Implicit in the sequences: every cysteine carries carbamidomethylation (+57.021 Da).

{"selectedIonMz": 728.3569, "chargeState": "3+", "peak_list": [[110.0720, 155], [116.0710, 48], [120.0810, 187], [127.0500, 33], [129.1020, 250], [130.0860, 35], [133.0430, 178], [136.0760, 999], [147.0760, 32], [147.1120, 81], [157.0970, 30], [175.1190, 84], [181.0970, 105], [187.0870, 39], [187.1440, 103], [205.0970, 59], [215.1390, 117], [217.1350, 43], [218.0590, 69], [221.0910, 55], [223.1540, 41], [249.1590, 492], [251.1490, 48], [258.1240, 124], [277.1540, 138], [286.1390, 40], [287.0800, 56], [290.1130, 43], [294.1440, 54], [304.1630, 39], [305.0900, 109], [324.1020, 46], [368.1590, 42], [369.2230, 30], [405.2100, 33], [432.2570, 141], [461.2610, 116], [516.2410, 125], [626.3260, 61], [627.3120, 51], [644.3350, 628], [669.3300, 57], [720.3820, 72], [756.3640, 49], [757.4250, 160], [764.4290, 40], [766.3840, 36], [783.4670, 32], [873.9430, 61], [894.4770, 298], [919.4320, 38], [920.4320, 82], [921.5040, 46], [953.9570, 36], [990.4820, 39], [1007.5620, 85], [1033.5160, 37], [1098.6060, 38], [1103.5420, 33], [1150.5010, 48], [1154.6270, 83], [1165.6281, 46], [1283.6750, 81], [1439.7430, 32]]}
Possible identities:
- IYCGSYGVEFIHIPDREK 0.99
PTMs: only the fixed ones
Elemental formula: C99H147N25O29S
Calculated monoisotopic mass: 2182.0517 Da
Organism: Neurospora crassa
Precursor neutral mass: 2182.049 Da
Order not shown by the fragments: I1-Y2, G4-Y6, G7-V8, P14-D15, R16-E17
Peaks accounted for: y1 +K 147.11, y3 +RE 432.26, y5 +PD 644.34, y6 +I 757.43, y7 +H 894.48, y8 +I 1007.56, y9 +F 1154.63, y10 +E 1283.68, y12++ +GV 720.38, y15++ +GSY 873.94, y16++ +C 953.96, b2 +IY 277.15, y1-H2O 129.10, y1-NH3 130.09, y5-H2O 626.33, y5-NH3 627.31, a2 249.16, internal-GV 157.10, internal-CG 218.06, internal-YG 221.09, internal-IH-CO 223.15, internal-IH 251.15, internal-GVE 286.14, internal-CGS-H2O 287.08, internal-CGS 305.09, internal-YC 324.10, imm(H) 110.07, imm(F) 120.08, imm(C(cam)) 133.04, imm(Y) 136.08

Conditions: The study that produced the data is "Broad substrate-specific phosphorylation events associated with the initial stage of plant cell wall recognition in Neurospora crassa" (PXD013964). Sample from Neurospora crassa. The sample: strain: FGSC 2489; genotype: wild type; medium: Vogel's salts, pre-grown on 2% sucrose; treatment: glucomannodextrins; dose: 2 mM; time: 2 minute. Enzyme used for proteolysis: trypsin. Mass spectrometer: Q Exactive.